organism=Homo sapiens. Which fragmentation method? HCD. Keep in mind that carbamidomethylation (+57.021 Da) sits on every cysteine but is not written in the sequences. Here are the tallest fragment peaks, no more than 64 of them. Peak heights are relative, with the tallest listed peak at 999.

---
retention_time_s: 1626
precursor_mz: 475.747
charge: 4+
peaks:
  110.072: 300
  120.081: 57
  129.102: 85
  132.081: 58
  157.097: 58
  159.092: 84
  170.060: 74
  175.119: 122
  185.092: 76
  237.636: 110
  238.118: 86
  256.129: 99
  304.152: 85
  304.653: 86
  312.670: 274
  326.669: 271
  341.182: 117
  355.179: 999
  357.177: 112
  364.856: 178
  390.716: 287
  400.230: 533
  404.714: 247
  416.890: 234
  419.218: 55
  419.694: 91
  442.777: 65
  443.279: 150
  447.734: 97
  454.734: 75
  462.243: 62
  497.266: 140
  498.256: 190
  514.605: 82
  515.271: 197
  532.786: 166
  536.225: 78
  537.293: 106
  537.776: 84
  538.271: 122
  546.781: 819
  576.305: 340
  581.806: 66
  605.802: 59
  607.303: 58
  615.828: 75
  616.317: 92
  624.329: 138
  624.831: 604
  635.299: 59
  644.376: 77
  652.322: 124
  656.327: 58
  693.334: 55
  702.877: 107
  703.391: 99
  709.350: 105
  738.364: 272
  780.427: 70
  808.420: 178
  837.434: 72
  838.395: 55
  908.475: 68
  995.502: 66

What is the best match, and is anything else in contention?
  RWATHGVPSAVNSHPQR: 0.99

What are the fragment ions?
Imm-H = 110.072, internal GV-28 = 129.102, internal GV = 157.097, Imm-W = 159.092, y1 = 175.119, internal PS = 185.092, internal PSA-18 = 238.118, internal PSA = 256.129, y5-17^2+ = 304.152, y5^2+ = 312.670, b5^2+ = 326.669, internal GVPS = 341.182, b6^2+ = 355.179, y10^3+ = 364.856, y3 = 400.230, b7^2+ = 404.714, y12^3+ = 416.890, y7^2+ = 419.218, y8^2+ = 454.734, b4-18 = 497.266, y9^2+ = 498.256, b4 = 515.271, y4 = 537.293, y10-18^2+ = 537.776, y10-17^2+ = 538.271, y10^2+ = 546.781, b11^2+ = 581.806, y5-17 = 607.303, y12-18^2+ = 615.828, y12-17^2+ = 616.317, y5 = 624.329, y12^2+ = 624.831, b5-17 = 635.299, b5 = 652.322, b6 = 709.350, y6 = 738.364, a7 = 780.427, b7 = 808.420, y7 = 837.434, y8 = 908.475, y9 = 995.502

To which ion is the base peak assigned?
m/z 355.179 is labelled b6^2+, which refers to the first 6 residues (RWATHG), charge 2+.

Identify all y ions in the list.
y1, y3, y4, y5, y6, y7, y8, y9, y10 and y12.

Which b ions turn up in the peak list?
b4, b5, b6, b7 and b11.

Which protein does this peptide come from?
Glutamine--fructose-6-phosphate aminotransferase [isomerizing] 2 (GFPT2, O94808), residues 92 to 108.